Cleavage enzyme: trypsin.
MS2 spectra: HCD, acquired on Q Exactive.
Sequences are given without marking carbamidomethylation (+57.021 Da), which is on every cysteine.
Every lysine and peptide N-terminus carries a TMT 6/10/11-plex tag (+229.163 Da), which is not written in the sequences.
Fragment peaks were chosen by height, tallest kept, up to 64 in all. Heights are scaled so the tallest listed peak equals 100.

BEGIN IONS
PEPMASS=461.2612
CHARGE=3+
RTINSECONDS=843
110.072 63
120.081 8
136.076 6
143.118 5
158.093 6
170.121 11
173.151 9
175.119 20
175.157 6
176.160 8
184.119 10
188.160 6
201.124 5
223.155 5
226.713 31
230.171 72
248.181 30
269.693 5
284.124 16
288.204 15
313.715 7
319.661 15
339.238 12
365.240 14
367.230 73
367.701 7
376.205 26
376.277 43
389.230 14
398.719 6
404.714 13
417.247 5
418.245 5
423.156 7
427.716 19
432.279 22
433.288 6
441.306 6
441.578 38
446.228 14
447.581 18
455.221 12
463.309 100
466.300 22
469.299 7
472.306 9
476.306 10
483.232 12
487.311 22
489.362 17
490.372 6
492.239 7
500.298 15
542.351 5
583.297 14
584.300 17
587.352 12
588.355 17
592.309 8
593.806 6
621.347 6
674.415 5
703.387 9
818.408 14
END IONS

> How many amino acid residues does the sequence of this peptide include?
Peptide length = 10 residues.

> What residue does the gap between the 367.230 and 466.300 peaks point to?
For a gap of 99.070, the match is valine (V), with residue mass 99.068.

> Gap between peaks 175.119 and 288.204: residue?
The residue mass of leucine or isoleucine (L/I) is 113.084, which matches the gap of 113.085.

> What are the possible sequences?
HVVDDGLELR (prob. 0.90)

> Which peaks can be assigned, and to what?
110.07 -> immonium H; 158.09 -> y(1)-NH3; 175.12 -> y(1); 184.12 -> b(1)++; 230.17 -> whole tag; 288.20 -> y(2); 339.24 -> a(1); 367.23 -> b(1); 417.25 -> y(3); 466.30 -> b(2); 587.35 -> y(5)

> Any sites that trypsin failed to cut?
No.